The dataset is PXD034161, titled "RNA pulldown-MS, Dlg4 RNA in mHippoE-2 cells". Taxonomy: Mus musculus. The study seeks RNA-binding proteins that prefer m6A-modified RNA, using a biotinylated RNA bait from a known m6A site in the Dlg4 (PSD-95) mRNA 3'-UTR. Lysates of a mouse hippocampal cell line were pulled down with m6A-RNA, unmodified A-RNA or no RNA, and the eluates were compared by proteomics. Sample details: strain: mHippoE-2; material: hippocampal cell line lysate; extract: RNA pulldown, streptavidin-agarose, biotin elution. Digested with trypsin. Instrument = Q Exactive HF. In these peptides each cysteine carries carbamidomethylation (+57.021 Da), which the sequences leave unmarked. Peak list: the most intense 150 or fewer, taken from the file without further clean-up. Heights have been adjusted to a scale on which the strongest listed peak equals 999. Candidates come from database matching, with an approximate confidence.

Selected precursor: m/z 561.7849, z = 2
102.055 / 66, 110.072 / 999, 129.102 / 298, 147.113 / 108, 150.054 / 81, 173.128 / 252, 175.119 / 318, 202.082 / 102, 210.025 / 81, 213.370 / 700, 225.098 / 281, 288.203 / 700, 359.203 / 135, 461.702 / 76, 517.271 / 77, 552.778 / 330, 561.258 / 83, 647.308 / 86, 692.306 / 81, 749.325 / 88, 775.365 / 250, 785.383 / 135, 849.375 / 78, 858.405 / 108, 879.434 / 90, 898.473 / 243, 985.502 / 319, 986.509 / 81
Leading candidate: HSLTGHSDIR, 0.99
Mods: none | Calculated monoisotopic mass: 1121.5578 Da | Intensity explained: 55% | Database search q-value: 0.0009 | Precursor neutral mass: 1121.555 Da | Stretches of unproven order: T4-D8
Fragment matches: 175.12 [y1], 288.20 [y2], 785.38 [y7], 898.47 [y8], 985.50 [y9], 225.10 [b2], 552.78 [p-18^2], 110.07 [imm(H)], 986.51 [y9 isotope]